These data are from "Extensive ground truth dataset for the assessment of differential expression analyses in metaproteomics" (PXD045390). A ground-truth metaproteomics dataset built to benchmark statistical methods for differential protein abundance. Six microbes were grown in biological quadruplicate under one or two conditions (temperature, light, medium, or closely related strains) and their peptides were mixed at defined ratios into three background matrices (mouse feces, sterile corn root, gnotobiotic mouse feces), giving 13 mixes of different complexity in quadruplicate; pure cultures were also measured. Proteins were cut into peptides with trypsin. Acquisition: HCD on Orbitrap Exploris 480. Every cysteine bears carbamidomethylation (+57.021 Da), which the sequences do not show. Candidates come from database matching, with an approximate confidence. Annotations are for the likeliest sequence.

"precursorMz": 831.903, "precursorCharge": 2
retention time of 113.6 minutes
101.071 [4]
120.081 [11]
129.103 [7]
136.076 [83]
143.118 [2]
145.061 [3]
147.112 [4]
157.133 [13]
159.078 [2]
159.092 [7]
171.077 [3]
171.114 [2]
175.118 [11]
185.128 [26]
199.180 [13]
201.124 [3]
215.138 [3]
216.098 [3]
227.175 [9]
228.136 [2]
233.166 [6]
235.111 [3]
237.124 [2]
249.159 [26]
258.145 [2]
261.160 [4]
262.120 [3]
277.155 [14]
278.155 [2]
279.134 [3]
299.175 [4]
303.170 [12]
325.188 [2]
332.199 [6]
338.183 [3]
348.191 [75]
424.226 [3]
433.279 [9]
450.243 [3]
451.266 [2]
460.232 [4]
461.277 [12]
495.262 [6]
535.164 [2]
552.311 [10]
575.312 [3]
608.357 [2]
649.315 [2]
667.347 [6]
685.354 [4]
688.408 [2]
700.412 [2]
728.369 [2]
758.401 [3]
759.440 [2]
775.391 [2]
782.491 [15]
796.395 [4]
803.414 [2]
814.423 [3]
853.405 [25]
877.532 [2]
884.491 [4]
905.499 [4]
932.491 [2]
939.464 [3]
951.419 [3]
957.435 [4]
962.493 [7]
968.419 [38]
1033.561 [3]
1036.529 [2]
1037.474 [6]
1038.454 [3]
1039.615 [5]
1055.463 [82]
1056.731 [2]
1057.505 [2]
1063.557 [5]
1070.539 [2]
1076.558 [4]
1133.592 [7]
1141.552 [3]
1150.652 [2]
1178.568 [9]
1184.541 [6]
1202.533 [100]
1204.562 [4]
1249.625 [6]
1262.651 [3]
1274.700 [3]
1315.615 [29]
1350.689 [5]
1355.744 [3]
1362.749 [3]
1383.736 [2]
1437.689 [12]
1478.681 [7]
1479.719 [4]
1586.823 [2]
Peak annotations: imm F at 120.081; imm Y at 136.076; a2 at 157.133; y1 at 175.118; b2 at 185.128; int TL at 215.138; int IF-CO at 233.166; int LY-CO at 249.159; int IF at 261.160; int LY at 277.155; y2 at 338.183; b3 at 348.191; int YIF at 424.226; a4 at 433.279; y3 at 451.266; b4 at 461.277; y4 at 552.311; y11-H2O²⁺ at 649.315; y5 at 667.347; y7 at 853.405; y9 at 1055.463; y10 at 1202.533; y11 at 1315.615; y12 at 1478.681
Leading candidate: ALYIFSN(deam)GEDTLYR (prob. 99%)
PTMs: deamidation on N7 | Calculated monoisotopic mass: 1661.7937 Da | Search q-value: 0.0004 | Neutral mass: 1661.791 Da | Stretches of unproven order: A1-L2, S6-N7, G8-E9